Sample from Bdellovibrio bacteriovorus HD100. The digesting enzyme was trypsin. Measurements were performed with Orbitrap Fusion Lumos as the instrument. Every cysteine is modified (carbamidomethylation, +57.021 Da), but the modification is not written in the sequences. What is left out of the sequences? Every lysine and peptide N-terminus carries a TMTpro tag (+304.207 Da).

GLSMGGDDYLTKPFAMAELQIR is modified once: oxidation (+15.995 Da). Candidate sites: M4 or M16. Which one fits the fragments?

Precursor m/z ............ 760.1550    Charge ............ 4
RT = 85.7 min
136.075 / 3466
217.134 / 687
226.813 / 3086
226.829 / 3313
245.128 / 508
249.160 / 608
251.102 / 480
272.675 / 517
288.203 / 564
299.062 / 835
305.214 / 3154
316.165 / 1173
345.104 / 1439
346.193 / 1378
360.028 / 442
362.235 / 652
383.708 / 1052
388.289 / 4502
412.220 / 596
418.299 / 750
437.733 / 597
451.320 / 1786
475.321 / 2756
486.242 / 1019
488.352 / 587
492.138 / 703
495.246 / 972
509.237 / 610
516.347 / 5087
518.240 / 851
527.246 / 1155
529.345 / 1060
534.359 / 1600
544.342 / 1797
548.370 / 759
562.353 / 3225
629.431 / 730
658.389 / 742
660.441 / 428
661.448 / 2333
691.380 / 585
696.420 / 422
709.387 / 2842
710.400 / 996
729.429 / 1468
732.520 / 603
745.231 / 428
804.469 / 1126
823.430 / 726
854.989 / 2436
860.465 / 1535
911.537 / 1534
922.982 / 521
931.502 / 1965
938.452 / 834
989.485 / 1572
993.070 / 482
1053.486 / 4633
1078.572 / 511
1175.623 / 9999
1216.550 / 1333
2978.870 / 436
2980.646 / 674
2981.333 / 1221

Result: site M4, GLSM[+15.9949]GGDDYLTKPFAMAELQIR. Modification at M4 explains b4 at 709.387, b8 at 1053.486 and y10 at 1175.623; modification at M16 does not.

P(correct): 99%
Fragment assignments:
* 136.075 = imm. Y
* 217.134 = int. PF-CO
* 245.128 = int. PF
* 288.203 = y2
* 305.214 = cleaved tag
* 316.165 = int. PFA
* 345.104 = int. GGDD
* 362.235 = b1
* 475.321 = b2
* 518.240 = int. PFAMA
* 529.345 = y4
* 534.359 = a3
* 544.342 = b3-H2O
* 562.353 = b3
* 658.389 = y5
* 691.380 = b4-H2O
* 709.387 = b4
* 729.429 = y6
* 804.469 = y11(2+)
* 823.430 = b6
* 854.989 = y12(2+)
* 860.465 = y7
* 911.537 = y13(2+)
* 922.982 = b12-H2O(2+)
* 931.502 = y8
* 938.452 = b7
* 989.485 = b8-CH4SO
* 993.070 = y14(2+)
* 1053.486 = b8
* 1078.572 = y9
* 1175.623 = y10
* 1216.550 = b9